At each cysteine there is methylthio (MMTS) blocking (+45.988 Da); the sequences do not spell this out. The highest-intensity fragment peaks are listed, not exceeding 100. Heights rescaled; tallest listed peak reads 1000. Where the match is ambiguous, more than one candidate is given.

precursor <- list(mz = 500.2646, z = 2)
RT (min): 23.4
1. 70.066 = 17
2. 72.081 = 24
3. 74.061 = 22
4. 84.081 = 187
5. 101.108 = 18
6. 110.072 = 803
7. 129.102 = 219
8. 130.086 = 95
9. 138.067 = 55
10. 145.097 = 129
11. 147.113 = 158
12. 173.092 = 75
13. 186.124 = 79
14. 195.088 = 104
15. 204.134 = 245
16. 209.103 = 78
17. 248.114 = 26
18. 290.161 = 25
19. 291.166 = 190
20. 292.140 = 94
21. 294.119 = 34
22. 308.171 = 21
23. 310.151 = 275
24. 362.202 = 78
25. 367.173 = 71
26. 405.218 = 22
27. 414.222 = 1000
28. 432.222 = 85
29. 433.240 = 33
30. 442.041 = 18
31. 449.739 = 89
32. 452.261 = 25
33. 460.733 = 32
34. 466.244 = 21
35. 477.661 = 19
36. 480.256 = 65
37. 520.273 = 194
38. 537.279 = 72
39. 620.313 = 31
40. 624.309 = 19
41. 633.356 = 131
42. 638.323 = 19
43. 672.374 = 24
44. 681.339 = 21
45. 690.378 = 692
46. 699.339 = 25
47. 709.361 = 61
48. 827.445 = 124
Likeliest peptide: TAHGISAASGK 0.99
Molecular formula: C41H70N14O15
Calculated mass: 998.5145 Da
Intensity explained: 90%
Cleavages seen: 10 of 10
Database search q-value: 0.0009
Protein: Inorganic phosphate transporter PHO84 (PHO84, P25297)
Position in protein: 482-492
Protein's organism: Saccharomyces cerevisiae
Neutral mass: 998.515 Da
Peptide ends: one end was not made by the enzyme
Assignments: a1 (74.061) | imm(K-NH3) (84.081) | imm(K) (101.108) | imm(H) (110.072) | y1-H2O (129.102) | y1-NH3 (130.086) | a2 (145.097) | y1 (147.113) | b2 (173.092) | y2-H2O (186.124) | int. HG (195.088) | y2 (204.134) | int. AH (209.103) | y3 (291.166) | b3-H2O (292.140) | int. HGI (308.171) | b3 (310.151) | y4 (362.202) | b4 (367.173) | y9-H2O++ (405.218) | y9++ (414.222) | y5 (433.240) | y10++ (449.739) | a5 (452.261) | b5 (480.256) | y6 (520.273) | b7-H2O (620.313) | y7 (633.356) | b7 (638.323) | y8-H2O (672.374) | y8 (690.378) | b8 (709.361)

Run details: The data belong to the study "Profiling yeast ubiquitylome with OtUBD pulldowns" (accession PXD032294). In terms of species, the sample is from Saccharomyces cerevisiae. Sample details: material: whole cell lysate, affinity pulldown eluate; medium: YPD; time: mid-exponential phase. Proteolytic enzyme: trypsin. Instrument for these spectra: Q Exactive.